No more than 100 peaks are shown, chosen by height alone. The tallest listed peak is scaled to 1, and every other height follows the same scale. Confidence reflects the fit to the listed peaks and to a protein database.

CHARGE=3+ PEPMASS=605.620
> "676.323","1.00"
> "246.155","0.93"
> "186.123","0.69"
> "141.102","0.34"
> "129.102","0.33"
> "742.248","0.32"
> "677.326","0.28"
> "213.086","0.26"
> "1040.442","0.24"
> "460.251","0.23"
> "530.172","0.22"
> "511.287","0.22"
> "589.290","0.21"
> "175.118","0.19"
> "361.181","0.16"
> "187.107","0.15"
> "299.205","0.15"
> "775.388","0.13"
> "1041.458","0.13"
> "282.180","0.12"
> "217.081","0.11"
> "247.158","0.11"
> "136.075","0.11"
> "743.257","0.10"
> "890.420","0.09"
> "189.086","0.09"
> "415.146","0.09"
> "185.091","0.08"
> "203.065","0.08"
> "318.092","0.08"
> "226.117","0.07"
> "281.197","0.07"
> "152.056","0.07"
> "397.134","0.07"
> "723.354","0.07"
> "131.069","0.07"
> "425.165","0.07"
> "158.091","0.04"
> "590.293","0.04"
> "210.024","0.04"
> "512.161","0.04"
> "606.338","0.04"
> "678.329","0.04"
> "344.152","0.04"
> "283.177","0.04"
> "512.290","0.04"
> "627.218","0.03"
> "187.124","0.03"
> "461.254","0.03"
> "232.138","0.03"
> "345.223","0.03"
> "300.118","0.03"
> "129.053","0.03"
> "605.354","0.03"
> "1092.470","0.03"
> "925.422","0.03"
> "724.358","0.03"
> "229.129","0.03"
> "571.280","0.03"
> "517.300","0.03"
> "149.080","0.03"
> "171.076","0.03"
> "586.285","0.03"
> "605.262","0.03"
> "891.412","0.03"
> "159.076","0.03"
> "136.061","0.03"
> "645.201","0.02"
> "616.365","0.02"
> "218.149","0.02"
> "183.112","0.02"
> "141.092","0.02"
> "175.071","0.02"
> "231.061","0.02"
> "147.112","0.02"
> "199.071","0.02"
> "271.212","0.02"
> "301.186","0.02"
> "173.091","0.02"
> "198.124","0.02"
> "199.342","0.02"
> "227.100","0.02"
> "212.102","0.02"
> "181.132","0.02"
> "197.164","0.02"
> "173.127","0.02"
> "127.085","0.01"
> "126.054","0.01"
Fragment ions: b2-H2O²⁺ 141.102, y1-NH3 158.091, int. DS-CO 175.071, y1 175.118, int. PD-CO 185.091, b1 186.123, int. VS 187.107, b1+i 187.124, int. SE-CO 189.086, int. SE-H2O 199.071, int. DS 203.065, int. PD 213.086, int. SE 217.081, y2-NH3 229.129, int. DD 231.061, y2 246.155, y2+i 247.158, a2 271.212, b2-H2O 281.197, b2-NH3 282.180, b2 299.205, int. PDS 300.118, int. DSD 318.092, y3-NH3 344.152, y3 361.181, int. DPDS 415.146, int. PDPD 425.165, y4 460.251, y4+i 461.254, b4 511.287, b4+i 512.290, int. PDSDD 530.172, y5-H2O 571.280, y5 589.290, y5+i 590.293, int. PDPDSD 627.218, y6 676.323, y6+i 677.326, y6+2i 678.329, b6 723.354, b6+i 724.358, y7 775.388, y8 890.420, b8 925.422, b9 1040.442, y10 1092.470
Interpretation: [+57.0215]-KIPDPDSDDVSEVDAR, 80%; or K[+57.0215]IPDPDSDDVSEVDAR, 5%
Protein match: SWI/SNF-related matrix-associated actin-dependent regulator of chromatin subfamily A member 4 (SMARCA4, P51532)
Measured neutral mass: 1813.838 Da

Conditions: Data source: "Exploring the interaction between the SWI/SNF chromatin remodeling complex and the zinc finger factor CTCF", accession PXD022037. Taxon: Homo sapiens. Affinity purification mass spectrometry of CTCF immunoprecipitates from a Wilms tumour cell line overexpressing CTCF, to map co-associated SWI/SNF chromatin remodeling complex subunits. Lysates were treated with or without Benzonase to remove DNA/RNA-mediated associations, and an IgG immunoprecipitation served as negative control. Sample conditions: strain: WiT49; material: cell lysate immunoprecipitate; genotype: CTCF overexpression; treatment: anti-CTCF immunoprecipitation; lysate pretreatment: none. Protein digestion was performed with trypsin. How were the spectra acquired? On Q Exactive HF, using HCD.